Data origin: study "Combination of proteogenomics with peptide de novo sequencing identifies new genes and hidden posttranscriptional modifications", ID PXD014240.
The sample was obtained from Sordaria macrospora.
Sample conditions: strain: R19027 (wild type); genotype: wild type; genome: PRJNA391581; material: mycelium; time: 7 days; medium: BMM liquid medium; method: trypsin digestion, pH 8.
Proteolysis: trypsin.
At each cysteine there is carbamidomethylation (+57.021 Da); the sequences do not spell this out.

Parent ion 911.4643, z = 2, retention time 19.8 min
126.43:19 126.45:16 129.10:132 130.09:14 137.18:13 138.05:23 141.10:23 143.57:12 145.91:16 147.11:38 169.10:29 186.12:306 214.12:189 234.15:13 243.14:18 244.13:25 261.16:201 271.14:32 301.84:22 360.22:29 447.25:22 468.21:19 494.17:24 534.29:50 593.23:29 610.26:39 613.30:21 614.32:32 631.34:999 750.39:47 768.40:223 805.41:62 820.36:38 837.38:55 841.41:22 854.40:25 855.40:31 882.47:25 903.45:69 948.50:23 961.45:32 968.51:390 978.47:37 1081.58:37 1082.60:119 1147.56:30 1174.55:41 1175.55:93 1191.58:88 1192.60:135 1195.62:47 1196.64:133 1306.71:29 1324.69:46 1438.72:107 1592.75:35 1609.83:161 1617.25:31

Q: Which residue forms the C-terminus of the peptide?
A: Lysine (K)

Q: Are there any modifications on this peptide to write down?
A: No modification to report.

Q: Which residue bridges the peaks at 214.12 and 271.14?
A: The gap comes to 57.02. The residue that fits is glycine (G), residue mass 57.02.

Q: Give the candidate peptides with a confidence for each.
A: NVGNNQNISLHPSSVNK
Estimated probability: 0.99

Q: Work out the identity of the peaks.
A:
129.10  y1-H2O
130.09  y1-NH3
147.11  y1
186.12  a2
214.12  b2
243.14  a3
244.13  y2-NH3
261.16  y2
271.14  b3
360.22  y3
447.25  y4
534.29  y5
610.26  b6-NH3
614.32  y6-NH3
631.34  y6
750.39  y7-H2O
768.40  y7
837.38  b8-NH3
854.40  b8
968.51  y9
1081.58  y10
1174.55  b11-NH3
1191.58  b11
1195.62  y11